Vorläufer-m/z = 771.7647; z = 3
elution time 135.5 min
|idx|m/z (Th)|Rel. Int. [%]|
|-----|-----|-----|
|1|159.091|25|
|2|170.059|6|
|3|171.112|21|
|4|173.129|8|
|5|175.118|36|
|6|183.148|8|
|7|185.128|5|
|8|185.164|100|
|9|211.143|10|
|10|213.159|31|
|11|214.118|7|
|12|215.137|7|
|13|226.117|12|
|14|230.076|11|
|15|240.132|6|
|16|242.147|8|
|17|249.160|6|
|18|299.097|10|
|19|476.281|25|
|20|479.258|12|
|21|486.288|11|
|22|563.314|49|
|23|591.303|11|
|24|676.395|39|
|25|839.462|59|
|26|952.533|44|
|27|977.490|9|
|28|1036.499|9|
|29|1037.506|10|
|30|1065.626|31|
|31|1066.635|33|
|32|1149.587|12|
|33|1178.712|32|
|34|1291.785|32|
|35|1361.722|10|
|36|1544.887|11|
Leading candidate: LVNDSLQDHLLLLYLSSITR
Chance of being right: 99%
Elemental formula: C104H173N27O32; Monoisotopic mass: 2312.2740 Da; Cleavages seen: 10 of 19; Order not fixed by the main ion series: L1-V2, N3-H9, S17-T19
Peak identities:
175.118,y1
185.164,a2
213.159,b2
214.118,int. VN
215.137,int. IT
230.076,int. ND
242.147,int. LQ
476.281,y4
479.258,int. DHLL
563.314,y5
676.395,y6
839.462,y7
952.533,y8
1065.626,y9
1066.635,y9 isotope
1178.712,y10
1291.785,y11
1361.722,b12

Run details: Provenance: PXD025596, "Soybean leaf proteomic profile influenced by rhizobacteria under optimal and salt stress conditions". The origin of the sample is Glycine max. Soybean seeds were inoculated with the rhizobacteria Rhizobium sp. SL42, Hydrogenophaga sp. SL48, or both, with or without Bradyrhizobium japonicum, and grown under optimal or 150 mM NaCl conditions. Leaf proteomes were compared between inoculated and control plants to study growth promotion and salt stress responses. The sample: material: leaf; setting: growth chamber, vermiculite; time: 28 days after planting. Proteins were digested with trypsin. Tandem mass spectra were obtained on Q Exactive HF.